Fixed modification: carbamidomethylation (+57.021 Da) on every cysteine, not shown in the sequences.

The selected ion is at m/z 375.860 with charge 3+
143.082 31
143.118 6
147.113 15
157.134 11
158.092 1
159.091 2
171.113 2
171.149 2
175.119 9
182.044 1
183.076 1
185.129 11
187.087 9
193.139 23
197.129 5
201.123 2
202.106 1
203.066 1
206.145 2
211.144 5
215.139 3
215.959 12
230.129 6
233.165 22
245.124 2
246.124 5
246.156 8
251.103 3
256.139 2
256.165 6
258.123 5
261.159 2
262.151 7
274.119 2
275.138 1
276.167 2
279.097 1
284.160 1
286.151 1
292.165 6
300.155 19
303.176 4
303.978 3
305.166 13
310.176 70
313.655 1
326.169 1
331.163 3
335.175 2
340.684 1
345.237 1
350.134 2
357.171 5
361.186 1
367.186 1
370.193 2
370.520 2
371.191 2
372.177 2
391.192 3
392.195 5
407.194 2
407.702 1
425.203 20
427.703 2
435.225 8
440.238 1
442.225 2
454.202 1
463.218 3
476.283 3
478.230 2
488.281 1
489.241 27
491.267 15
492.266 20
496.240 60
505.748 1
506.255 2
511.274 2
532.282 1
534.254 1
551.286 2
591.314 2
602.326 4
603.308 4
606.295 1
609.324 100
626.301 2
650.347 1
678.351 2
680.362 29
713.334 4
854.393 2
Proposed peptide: EIGISDAQHR (85%)
Chemical formula: C46H76N16O17
Calculated mass: 1124.5574 Da
Bond coverage: 7 of 9
Protein: Ankyrin repeat and SAM domain-containing protein 1A (ANKS1A, A0A3Q1MSQ6)
Protein positions: 765-774
Protein's organism: Bos taurus
Order not shown by the fragments: E1-I2, Q8-H9
Explained peaks:
ion	m/z
y_1-NH3	158.09
y_1	175.12
a_2	215.14
y_4^2	256.14
b_3	300.16
y_5^2	313.66
y_6^2	357.17
y_3	440.24
y_8^2	442.23
y_4	511.27
y_5	626.30
y_6	713.33

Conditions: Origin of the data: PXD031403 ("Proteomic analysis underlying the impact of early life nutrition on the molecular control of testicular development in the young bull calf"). Sample organism: Bos taurus. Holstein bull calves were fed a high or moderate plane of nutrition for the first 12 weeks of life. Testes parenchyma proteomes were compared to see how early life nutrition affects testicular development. Sample conditions: material: testes parenchyma. Digestion: trypsin. The spectra come from Q Exactive, and fragmentation was by HCD.